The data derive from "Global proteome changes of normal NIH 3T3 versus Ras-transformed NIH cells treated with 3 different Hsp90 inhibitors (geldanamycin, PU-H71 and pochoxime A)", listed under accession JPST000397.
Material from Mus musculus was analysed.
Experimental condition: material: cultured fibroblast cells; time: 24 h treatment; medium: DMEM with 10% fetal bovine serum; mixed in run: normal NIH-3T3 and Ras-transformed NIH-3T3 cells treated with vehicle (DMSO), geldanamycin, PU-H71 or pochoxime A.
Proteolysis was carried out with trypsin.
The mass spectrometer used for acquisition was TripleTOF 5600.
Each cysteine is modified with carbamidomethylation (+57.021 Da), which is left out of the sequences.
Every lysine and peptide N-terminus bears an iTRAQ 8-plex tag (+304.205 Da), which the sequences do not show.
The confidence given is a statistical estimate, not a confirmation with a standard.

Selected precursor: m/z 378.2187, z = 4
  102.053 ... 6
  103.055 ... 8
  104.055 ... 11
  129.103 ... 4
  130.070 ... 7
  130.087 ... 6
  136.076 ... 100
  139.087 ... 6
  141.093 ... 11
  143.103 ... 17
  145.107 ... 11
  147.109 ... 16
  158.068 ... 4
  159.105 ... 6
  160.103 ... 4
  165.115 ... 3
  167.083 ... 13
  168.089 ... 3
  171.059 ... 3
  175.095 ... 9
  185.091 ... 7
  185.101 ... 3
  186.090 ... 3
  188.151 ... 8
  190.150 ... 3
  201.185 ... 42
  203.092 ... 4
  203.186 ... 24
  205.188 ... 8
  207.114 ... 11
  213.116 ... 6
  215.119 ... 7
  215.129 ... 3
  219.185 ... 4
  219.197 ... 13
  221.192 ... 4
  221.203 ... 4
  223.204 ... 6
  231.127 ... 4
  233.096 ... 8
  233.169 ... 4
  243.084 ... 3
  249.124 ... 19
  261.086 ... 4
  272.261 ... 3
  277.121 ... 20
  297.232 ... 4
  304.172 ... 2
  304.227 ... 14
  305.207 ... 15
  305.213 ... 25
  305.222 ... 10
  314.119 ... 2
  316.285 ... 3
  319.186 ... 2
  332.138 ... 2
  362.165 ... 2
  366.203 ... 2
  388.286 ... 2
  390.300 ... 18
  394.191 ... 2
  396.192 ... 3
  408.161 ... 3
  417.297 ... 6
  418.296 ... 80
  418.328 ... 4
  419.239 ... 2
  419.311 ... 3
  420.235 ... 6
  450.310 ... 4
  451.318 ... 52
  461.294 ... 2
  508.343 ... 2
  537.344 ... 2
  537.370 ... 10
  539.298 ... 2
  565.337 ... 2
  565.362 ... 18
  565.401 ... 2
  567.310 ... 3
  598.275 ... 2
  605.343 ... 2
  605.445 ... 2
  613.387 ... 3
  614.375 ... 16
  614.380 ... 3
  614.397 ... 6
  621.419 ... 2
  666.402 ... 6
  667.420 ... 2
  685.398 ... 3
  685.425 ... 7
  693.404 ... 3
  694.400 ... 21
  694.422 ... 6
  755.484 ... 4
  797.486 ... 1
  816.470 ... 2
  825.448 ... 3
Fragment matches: 451.318 -> y1 +K; 614.380 -> y2 +Y; 685.425 -> y3 +A; 816.470 -> y4 +M; 418.296 -> b1 +L; 565.362 -> b2 +F; 694.400 -> b3 +E; 825.448 -> b4 +M; 390.300 -> a1; 537.370 -> a2; 666.402 -> a3; 408.161 -> internal-FEM; 104.055 -> imm M; 136.076 -> imm Y; 305.213 -> tag ion
Assignment: LFEMAYK
Conf.: 0.99
Other contenders: n/a
PTMs: only the fixed ones | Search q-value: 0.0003 | Protein: Stress-70 protein, mitochondrial (Hspa9, P38647) | Protein's organism: Mus musculus | Order taken from the database: none